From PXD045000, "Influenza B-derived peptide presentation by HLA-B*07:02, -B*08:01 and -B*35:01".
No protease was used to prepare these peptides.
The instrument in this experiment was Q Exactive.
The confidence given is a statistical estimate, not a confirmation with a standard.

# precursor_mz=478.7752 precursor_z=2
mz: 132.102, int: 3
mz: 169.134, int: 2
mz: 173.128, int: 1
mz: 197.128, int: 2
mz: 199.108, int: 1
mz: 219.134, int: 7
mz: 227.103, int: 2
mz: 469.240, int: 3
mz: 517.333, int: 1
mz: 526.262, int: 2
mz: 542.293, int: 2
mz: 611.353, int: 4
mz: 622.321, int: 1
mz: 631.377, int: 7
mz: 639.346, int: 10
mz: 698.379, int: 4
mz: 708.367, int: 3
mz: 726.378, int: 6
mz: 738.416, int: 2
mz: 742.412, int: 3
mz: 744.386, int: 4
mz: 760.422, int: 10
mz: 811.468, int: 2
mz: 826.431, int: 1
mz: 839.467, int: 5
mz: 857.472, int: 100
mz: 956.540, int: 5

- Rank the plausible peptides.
  VPENKGISL (high)

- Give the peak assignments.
  132.102 -> y1, 219.134 -> y2, 517.333 -> y5, 631.377 -> y6, 760.422 -> y7, 857.472 -> y8, 197.128 -> b2, 738.416 -> b7, 742.412 -> y7-H2O, 839.467 -> y8-H2O, 169.134 -> a2, 956.540 -> prec, 199.108 -> int(PE-CO), 227.103 -> int(PE), 469.240 -> int(PENK), 526.262 -> int(PENKG), 639.346 -> int(PENKGI)

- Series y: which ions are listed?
  y1, y2, y5, y6, y7 and y8.

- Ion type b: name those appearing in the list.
  b2 and b7.